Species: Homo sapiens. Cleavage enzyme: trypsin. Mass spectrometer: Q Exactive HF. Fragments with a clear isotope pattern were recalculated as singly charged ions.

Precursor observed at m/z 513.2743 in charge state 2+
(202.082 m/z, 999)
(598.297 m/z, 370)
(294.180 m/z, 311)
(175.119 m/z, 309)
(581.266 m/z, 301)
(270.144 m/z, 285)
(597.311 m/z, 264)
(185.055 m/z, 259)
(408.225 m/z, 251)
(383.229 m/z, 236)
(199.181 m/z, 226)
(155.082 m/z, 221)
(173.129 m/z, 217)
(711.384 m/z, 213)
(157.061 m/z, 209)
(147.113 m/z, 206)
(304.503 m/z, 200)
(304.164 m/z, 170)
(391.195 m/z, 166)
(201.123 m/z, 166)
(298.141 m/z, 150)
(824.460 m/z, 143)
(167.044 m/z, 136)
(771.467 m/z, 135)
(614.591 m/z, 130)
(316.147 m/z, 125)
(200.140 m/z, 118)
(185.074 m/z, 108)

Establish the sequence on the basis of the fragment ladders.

The neutral mass is 1024.534 Da for the 2+ precursor at m/z 513.2743.

y series, C-terminal residue first, counted from water plus a proton (19.018):
y1 147.113: +128.095 = K
y2 294.180: +147.067 = F
y3 408.225: +114.045 = N
y4 598.297: +190.072 = W(+3.99)
y5 711.384: +113.087 = L/I
y6 824.460: +113.076 = L/I
What is left from the last y ion to MH+: 201.08 = a gap, perhaps N + S

Partial sequence: {201.08}LLW[+3.9949]NFK. Read L as L or I.

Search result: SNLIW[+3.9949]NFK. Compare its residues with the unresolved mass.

201.08: SN, 201.075 by calculation
Whole peptide: calculated 1024.534 Da, measured 1024.534.

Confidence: probable, 90%
Peak assignments: y1 = 147.113, b2-NH3 = 185.055, b2 = 202.082, y2 = 294.180, b3-NH3 = 298.141, internal IW[+3.9949] = 304.164, y3-NH3 = 391.195, y3 = 408.225, y4-NH3 = 581.266, y4 = 598.297, y5 = 711.384, y6 = 824.460